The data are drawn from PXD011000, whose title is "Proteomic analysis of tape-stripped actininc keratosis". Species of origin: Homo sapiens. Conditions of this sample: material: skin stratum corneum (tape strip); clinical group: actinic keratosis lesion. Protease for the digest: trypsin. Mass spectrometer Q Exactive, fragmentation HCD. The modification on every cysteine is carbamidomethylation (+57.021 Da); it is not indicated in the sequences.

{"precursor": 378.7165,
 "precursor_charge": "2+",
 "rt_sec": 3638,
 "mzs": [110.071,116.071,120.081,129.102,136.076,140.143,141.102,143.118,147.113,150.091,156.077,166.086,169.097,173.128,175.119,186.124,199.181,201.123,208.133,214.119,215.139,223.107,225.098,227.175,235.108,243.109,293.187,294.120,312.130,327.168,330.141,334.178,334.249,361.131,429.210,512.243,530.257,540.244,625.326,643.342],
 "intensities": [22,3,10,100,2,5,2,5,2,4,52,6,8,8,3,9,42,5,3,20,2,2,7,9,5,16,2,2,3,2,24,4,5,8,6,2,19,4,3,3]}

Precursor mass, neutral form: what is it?
Using (m/z − 1.00728) × 2, the mass is 755.418 Da.

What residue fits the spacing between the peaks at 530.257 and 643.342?
The peaks are 113.085 apart, matching leucine or isoleucine (L/I) with residue mass 113.084.

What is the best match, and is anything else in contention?
LLTVSSH
Certainty: 99%

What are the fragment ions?
110.071 immonium H, 156.077 y1, 173.128 int. TV-CO, 199.181 a2, 201.123 int. TV, 215.139 int. LT, 225.098 y2-H2O, 227.175 b2, 243.109 y2, 312.130 y3-H2O, 330.141 y3, 429.210 y4, 512.243 y5-H2O, 530.257 y5, 625.326 y6-H2O, 643.342 y6

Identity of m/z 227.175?
The ion at m/z 227.175 is b2, corresponding to the first 2 residues (LL), charge 1+.

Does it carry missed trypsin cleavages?
There are none.

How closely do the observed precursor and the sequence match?
Calculation gives m/z 378.7162, hence an error of +0.9 ppm.